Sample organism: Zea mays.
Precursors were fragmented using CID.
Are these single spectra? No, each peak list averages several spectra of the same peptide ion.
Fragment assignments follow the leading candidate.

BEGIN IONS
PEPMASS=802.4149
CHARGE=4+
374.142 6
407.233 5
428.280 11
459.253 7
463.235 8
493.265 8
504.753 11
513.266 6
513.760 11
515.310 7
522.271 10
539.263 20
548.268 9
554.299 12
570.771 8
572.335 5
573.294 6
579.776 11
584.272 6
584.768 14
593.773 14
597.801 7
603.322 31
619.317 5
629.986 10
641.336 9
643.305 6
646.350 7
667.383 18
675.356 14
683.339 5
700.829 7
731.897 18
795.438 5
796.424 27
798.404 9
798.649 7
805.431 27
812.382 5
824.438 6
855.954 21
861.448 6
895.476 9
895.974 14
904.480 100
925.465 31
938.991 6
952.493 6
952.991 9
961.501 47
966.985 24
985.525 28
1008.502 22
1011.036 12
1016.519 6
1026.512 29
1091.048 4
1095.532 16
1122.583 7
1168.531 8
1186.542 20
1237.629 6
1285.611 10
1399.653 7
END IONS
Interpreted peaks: y4 428.280 | y5 +S 515.310 | y6 +M 646.350 | y9 +PEI 985.525 | y9^2+ 493.265 | y10 +H 1122.583 | y12^2+ +IN 675.356 | y13^2+ +I 731.897 | y14^2+ +F 805.431 | y15^2+ +T 855.954 | y16^2+ +P 904.480 | y16^3+ 603.322 | y17^2+ +N 961.501 | y17^3+ 641.336 | y18^2+ +V 1011.036 | y19^2+ +C[Carbamidomethyl] 1091.048 | b4 407.233 | b5 +F 554.299 | b6 +L 667.383 | b7 +E 796.424 | b8 +E 925.465 | b8^2+ 463.235 | b9 +T 1026.512 | b9^2+ 513.760 | b10 +C[Carbamidomethyl] 1186.542 | b10^2+ 593.773 | b11 +V 1285.611 | b11^2+ 643.305 | b12 +N 1399.653 | y16-H2O^2+ 895.476 | y16-NH3^2+ 895.974 | y17-H2O^2+ 952.493 | y17-NH3^2+ 952.991 | b9-H2O 1008.502 | b9-H2O^2+ 504.753 | b10-H2O 1168.531 | b10-H2O^2+ 584.768 | internal C[Carbamidomethyl]VN 374.142 | internal PTFI 459.253 | internal PTFII 572.335
Proposed peptide: LVGHFLEETC[Carbamidomethyl]VNPTFIINHPEIMSPLAK (confidence 99%)
Mods: carbamidomethylation on C10
Intensity explained: 76%
Bonds covered: 18 of 27
Order taken from the database: L1-H4, I17-N18, P20-I22, P25-K28